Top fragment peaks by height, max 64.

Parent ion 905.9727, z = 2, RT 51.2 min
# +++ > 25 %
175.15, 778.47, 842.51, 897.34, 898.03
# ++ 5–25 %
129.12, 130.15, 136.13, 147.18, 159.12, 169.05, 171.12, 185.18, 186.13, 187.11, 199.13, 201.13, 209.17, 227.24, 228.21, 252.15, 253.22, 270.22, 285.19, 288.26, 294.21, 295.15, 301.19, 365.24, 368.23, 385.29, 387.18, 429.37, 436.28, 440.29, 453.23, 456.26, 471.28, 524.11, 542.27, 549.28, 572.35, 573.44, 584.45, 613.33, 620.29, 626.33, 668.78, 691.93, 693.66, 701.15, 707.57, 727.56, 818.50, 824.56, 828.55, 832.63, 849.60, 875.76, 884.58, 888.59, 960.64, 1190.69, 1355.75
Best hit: LRDAPLSVMTTWQHR
Assignment confidence: 0.99
Theoretical neutral mass: 1809.9308 Da
Error: +0.0 ppm
Bond coverage: 9 of 14
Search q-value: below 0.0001
Protein: Universal stress protein family protein (MSMEG_5245, A0R2V3)
Location: 168-182
Protein's organism: Mycolicibacterium smegmatis
Observed mass: 1809.931 Da
Fragment annotation: 175.15 -> y1 | 897.34 -> prec-H2O^2 | 385.29 -> b3 | 253.22 -> b2-NH3 | 294.21 -> y2-H2O | 849.60 -> y14^2 | 159.12 -> imm W | 368.23 -> b3-NH3 | 1355.75 -> y11 | 252.15 -> b2-H2O | 828.55 -> y6 | 270.22 -> b2 | 727.56 -> y5 | 456.26 -> b4 | 440.29 -> y3 | 584.45 -> b11-H2O^2 | 626.33 -> y4

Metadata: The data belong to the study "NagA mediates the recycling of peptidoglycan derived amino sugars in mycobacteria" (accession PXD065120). The sample is from Mycolicibacterium smegmatis. Experimental condition: material: whole cells; medium: Middlebrook 7H9; time: mid-exponential phase (OD600 0.8); genotype: wild type. Protein digestion was performed with trypsin. Run on Orbitrap Fusion. Low-resolution MS/MS; allow 0.5 m/z on fragment masses.